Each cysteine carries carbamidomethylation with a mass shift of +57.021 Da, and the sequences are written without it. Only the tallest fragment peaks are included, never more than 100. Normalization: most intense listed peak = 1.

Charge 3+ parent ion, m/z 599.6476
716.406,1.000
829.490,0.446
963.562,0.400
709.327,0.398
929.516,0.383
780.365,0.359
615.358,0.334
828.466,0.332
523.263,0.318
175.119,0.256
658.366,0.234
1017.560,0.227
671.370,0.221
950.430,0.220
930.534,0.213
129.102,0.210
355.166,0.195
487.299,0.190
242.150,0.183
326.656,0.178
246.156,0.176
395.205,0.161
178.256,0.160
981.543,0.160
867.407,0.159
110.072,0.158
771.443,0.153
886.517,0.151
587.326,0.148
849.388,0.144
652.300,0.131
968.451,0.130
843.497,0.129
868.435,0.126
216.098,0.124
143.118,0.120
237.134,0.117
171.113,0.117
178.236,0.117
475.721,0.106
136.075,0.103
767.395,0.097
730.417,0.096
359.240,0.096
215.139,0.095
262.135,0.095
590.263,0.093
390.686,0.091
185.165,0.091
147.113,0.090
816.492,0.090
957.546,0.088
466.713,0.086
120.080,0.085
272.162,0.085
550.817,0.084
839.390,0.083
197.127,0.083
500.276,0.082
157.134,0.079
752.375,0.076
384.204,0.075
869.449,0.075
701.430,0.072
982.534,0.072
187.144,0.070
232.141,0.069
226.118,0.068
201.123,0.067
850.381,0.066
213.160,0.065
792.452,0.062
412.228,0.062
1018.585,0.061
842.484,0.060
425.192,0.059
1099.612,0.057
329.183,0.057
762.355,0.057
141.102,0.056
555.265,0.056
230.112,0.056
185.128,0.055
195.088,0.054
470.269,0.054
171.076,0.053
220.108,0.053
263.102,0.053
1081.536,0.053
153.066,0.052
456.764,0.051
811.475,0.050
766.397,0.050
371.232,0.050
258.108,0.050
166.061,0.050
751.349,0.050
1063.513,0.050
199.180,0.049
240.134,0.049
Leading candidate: HGSIQEGASTLTQQLAR - 99%
Modifications: none; Elemental formula: C74H125N25O27; Precursor neutral mass: 1795.921 Da; Order not shown by the fragments: H1-G2, S3-I4
Explained peaks: imm(H) (110.07); internal LA-CO (157.13); y1 (175.12); internal LA (185.13); internal TL-CO (187.14); b2 (195.09); internal TL-H2O (197.13); internal SI (201.12); internal TL (215.14); internal GAS (216.10); internal TQ (230.11); internal IQ (242.15); y2 (246.16); internal QE (258.11); b5 2+ (262.14); b6 2+ (326.66); internal SIQ (329.18); b7 2+ (355.17); y3 (359.24); b8 2+ (390.69); b4 (395.21); b9-H2O 2+ (425.19); y8-H2O 2+ (456.76); y4-NH3 (470.27); b10-H2O 2+ (475.72); y4 (487.30); b5 (523.26); y5 (615.36); b6 (652.30); b7 (709.33); y6 (716.41); b8-H2O (762.36); b15-H2O 2+ (767.40); b8 (780.37); y7-H2O (811.48); y7 (829.49); b9-H2O (849.39); y8 (930.53); b10-H2O (950.43); b10 (968.45); y9 (1017.56); b11-H2O (1063.51); b11 (1081.54)
Probably co-isolated: VGITGLAQVQGR (2+), giving y2 (232.14); b4 (371.23); y5 (587.33); y6 (658.37); y7 (771.44); y8 (828.47); y9 (929.52)

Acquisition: Source species: Moorella thermoacetica ATCC 39073. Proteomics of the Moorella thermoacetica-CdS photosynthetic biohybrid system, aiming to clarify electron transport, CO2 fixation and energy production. Sample details: strain: ATCC 39073. Digest: trypsin. Which instrument and fragmentation? Orbitrap Fusion Lumos and HCD.